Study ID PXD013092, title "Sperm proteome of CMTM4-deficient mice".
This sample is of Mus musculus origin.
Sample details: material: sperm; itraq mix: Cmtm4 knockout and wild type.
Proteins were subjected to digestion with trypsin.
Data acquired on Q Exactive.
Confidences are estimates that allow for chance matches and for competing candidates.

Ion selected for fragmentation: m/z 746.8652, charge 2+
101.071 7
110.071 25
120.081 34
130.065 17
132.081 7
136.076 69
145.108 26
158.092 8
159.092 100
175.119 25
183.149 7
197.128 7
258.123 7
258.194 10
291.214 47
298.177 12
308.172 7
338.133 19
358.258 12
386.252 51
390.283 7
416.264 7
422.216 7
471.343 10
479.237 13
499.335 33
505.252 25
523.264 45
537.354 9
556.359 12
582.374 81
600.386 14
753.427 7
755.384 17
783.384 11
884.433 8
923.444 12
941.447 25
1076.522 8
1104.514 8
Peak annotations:
m/z 308.172: b1
m/z 422.216: b3
m/z 523.264: b4
m/z 783.384: b6
m/z 884.433: b7
m/z 941.447: b8
m/z 1104.514: b9
m/z 505.252: b4-H2O
m/z 923.444: b8-H2O
m/z 755.384: a6
m/z 1076.522: a9
m/z 136.076: imm. Y
m/z 159.092: imm. W
m/z 145.108: intact tag
Best match: [+144.1021]-YGGTPYTGYWAL
Chance of being right: 0.99
Close rivals: none
Modified residues: an iTRAQ 4-plex tag on the N-terminus; Formula: C70[13C]3H97N14[15N]O19; Precursor error: +0.2 ppm; Matched intensity: 43%; Source protein: Queuosine 5'-phosphate N-glycosylase/hydrolase (QNG1, G3X8U3); Position in protein: 89-100; Order not fixed by the main ion series: P5-Y6, W10-L12